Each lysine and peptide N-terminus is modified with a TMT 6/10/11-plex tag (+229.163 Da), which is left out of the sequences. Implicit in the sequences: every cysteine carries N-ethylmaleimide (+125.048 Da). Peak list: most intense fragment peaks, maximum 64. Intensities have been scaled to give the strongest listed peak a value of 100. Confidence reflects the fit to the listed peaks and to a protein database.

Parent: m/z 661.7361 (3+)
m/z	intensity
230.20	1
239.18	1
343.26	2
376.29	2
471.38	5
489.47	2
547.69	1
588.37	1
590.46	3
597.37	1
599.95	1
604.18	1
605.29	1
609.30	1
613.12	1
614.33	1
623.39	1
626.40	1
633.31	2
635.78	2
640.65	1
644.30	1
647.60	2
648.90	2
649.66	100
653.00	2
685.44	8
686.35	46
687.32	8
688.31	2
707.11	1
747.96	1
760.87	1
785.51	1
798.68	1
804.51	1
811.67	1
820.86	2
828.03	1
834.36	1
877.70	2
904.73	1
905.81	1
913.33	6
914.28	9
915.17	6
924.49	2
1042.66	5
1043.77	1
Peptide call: LCDVRPFLPVLK
ID confidence: 0.99
Calculated mass: 1982.1793 Da
Precursor mass error: +3.6 ppm
Bond coverage: 6 of 11
Protein match: Phosphatidylinositol 4,5-bisphosphate 3-kinase catalytic subunit beta isoform (Pik3cb, Q8BTI9)
Residues: 93-104
Precursor neutral mass: 1982.186 Da
Peaks accounted for: y9++ (649.66) | b3 (686.35) | b3 isotope (687.32) | y4 (685.44) | y7 (1042.66) | y11++ (820.86) | y1 (376.29) | y2 (489.47) | y7 isotope (1043.77)

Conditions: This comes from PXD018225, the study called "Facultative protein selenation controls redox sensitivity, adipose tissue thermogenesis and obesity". This sample is of Mus musculus origin. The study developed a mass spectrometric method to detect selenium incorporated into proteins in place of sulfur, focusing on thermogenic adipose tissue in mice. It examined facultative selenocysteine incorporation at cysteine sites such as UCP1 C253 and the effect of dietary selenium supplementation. The sample was digested using trypsin. Fragmentation by CID; spectra measured on LTQ Orbitrap Velos. Expect fragment mass errors of up to 0.5 m/z.